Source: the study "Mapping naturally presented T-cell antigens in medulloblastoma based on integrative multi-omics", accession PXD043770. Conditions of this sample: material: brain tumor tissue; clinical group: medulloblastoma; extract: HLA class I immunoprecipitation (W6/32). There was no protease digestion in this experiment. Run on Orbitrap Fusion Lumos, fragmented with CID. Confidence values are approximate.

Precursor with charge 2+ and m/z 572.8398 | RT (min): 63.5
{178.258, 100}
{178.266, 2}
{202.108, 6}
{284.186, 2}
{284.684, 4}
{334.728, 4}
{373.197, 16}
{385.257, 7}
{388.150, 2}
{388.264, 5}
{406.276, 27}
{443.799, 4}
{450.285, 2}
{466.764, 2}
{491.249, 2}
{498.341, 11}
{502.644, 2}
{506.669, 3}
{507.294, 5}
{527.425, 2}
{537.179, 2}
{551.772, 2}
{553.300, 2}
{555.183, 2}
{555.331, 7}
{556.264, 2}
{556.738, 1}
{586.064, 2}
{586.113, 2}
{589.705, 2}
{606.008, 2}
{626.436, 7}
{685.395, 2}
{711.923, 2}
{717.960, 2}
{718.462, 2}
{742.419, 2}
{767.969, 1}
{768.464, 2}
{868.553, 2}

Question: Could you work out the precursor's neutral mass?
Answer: 1143.665 Da [(m/z − 1.00728) × 2].

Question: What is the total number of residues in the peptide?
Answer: It contains 9 residues.

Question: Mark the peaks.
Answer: {"y3 +PRL": 385.257, "y4 +L": 498.341, "y5 +K": 626.436, "y7^2 +FL": 443.799, "b8^2": 507.294, "b3-H2O": 388.150, "b6-H2O": 742.419}

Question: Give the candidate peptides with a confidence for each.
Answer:
  EEFLKLPRL	very high, 99%

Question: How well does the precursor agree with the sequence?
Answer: -0.1 ppm, based on a calculated m/z of 572.8399.

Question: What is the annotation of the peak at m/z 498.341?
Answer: Assignment for m/z 498.341: y4, i.e. the last 4 residues (LPRL), charge 1+.